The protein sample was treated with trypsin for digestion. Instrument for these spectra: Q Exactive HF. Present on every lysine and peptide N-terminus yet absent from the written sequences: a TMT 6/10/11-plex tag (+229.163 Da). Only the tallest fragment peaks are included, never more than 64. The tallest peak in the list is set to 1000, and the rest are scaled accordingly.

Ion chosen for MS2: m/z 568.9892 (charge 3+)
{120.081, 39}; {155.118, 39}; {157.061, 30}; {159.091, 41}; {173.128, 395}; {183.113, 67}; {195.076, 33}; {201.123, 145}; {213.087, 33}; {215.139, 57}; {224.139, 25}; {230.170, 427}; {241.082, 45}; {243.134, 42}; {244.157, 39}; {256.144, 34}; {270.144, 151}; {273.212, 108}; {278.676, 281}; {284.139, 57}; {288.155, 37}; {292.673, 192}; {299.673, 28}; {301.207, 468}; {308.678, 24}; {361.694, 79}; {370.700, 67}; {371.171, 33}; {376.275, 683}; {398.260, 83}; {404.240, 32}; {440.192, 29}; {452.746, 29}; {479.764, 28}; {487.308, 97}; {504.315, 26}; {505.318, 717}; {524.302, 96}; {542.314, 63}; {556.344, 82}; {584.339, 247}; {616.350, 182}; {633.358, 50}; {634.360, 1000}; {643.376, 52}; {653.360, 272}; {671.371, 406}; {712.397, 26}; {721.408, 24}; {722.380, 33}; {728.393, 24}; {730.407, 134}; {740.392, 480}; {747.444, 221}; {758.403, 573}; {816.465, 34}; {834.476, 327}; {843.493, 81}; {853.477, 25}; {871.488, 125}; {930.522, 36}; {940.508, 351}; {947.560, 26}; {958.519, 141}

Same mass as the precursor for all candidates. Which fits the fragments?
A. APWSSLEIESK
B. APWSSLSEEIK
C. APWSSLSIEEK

The peptide is APWSSLSIEEK (C). The counts of b and y ions that match are 9 for A, 11 for B and 13 for C.

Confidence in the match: very strong, 99%
Assignments: 634.360 [y3] | 505.318 [y2] | 376.275 [y1] | 758.403 [b5] | 740.392 [b5-H2O] | 301.207 [b1] | 230.170 [cleaved tag] | 671.371 [b4] | 173.128 [internal SL-CO] | 940.508 [b7-H2O] | 834.476 [y5] | 653.360 [b4-H2O] | 584.339 [b3] | 747.444 [y4] | 616.350 [y3-H2O] | 270.144 [internal SSL-H2O] | 201.123 [internal SL] | 958.519 [b7] | 730.407 [a5] | 871.488 [b6] | 273.212 [a1] | 487.308 [y2-H2O] | 398.260 [b2] | 556.344 [a3] | 843.493 [a6] | 183.113 [internal SL-H2O] | 284.139 [internal PW] | 215.139 [internal IE-CO] | 643.376 [a4] | 243.134 [internal IE] | 159.091 [imm(W)] | 244.157 [y2-H2O^2] | 288.155 [internal SSL] | 930.522 [a7] | 816.465 [y5-H2O] | 256.144 [internal PW-CO] | 371.171 [internal PWS] | 947.560 [y6] | 853.477 [b6-H2O] | 308.678 [y3-H2O^2]